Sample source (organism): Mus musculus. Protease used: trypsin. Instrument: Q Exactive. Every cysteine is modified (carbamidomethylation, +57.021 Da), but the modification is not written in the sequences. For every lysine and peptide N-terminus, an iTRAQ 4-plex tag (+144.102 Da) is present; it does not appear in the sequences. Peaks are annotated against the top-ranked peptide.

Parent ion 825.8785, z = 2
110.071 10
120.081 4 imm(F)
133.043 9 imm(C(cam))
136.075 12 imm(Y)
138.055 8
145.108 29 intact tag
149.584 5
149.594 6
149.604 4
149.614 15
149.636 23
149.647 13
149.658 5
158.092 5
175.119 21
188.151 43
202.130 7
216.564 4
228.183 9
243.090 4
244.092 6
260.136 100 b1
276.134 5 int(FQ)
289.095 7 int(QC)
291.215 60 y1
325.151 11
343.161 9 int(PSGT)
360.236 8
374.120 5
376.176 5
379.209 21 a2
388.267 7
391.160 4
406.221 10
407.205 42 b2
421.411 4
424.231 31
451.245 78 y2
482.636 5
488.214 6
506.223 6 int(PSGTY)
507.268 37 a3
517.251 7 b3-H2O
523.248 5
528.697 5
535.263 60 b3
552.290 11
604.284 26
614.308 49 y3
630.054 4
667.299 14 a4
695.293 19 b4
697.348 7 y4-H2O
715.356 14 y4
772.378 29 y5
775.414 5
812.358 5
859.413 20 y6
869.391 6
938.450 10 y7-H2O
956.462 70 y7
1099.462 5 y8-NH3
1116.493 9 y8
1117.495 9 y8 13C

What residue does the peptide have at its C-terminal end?
K = lysine.

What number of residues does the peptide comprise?
Length: 11 residues.

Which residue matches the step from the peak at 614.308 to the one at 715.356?
Difference 101.048, in line with threonine (T) (residue mass 101.048).

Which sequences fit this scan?
* DFQCPSGTYCK - 0.99

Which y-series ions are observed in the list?
y1, y2, y3, y4, y5, y6, y7 and y8.

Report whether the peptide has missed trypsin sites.
Zero missed sites.